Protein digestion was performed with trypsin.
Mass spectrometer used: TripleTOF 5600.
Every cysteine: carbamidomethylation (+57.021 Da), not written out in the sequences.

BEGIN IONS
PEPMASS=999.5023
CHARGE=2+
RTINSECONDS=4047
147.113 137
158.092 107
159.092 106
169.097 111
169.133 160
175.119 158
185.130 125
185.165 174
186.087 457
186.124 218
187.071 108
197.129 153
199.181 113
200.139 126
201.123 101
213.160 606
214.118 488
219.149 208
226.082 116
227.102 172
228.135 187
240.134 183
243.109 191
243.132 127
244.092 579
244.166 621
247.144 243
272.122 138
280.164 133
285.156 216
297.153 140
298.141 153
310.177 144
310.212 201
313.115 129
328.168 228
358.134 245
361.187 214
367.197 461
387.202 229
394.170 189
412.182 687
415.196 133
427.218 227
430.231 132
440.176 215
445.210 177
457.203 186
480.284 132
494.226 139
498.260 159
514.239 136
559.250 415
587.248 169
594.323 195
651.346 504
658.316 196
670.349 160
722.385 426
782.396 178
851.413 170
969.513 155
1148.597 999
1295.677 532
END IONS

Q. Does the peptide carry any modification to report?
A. No modifications to list.

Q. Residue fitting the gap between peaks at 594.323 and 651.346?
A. A gap of 57.023 fits glycine (G), residue mass 57.021.

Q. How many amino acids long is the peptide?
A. The peptide has 19 residues.

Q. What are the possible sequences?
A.
  GDANVFVFPSLEAGNIGYK, 0.99

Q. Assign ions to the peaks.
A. y1 = 147.113; b3-H2O = 226.082; int. AGN = 243.109; b3 = 244.092; int. ANV = 285.156; y2 = 310.177; b4 = 358.134; int. NVF = 361.187; y3 = 367.197; int. PSLE = 427.218; b5-NH3 = 440.176; b5 = 457.203; y4 = 480.284; b6-NH3 = 587.248; y5 = 594.323; y6 = 651.346; y7 = 722.385; y8 = 851.413; y11 = 1148.597; y12 = 1295.677

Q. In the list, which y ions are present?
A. y1, y2, y3, y4, y5, y6, y7, y8, y11 and y12.

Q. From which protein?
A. Phosphate acetyltransferase (pta, P39646), residues 259 to 277.